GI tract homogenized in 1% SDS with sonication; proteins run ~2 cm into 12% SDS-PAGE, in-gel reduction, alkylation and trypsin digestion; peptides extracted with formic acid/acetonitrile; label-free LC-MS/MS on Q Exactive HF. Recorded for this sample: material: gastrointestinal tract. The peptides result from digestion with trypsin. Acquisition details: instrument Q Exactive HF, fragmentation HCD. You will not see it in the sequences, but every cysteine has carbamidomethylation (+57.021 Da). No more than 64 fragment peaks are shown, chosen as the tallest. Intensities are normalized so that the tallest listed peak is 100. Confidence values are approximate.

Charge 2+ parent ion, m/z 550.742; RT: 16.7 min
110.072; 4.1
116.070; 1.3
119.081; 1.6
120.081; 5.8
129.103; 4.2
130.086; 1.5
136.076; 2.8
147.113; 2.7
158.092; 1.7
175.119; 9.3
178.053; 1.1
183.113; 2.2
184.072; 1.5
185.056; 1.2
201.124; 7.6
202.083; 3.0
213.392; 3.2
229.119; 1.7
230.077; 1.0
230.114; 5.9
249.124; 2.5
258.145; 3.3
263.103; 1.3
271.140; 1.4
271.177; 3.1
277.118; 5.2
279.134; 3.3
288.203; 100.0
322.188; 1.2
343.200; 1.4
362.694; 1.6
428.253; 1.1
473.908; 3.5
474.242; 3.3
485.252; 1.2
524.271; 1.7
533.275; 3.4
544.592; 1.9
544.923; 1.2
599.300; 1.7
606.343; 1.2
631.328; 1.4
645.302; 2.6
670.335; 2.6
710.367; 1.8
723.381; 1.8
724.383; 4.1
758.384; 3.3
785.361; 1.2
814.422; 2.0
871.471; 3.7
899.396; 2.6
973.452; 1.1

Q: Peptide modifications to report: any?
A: No modifications to list.

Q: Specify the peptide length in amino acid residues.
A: The peptide is 9 residues long.

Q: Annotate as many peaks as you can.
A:
| m/z | ion |
|---|---|
| 120.08 | imm F |
| 136.08 | imm Y |
| 158.09 | y1-NH3 |
| 175.12 | y1 |
| 184.07 | b2-H2O |
| 185.06 | b2-NH3 |
| 202.08 | b2 |
| 322.19 | y2 |
| 485.25 | y3 |
| 599.30 | y4 |
| 670.34 | y5 |
| 785.36 | y6 |
| 899.40 | y7 |

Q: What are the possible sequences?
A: SNNDANYFR (99%)

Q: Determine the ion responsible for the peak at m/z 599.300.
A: The m/z 599.300 peak is y4, meaning the last 4 residues (NYFR), charge 1+.

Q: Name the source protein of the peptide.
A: von Willebrand factor A domain-containing protein 7 isoform X1 (LOC100535144, A0A8M1REV5), residues 272 to 280.

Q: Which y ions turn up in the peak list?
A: y1, y2, y3, y4, y5, y6 and y7.

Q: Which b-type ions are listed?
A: b2.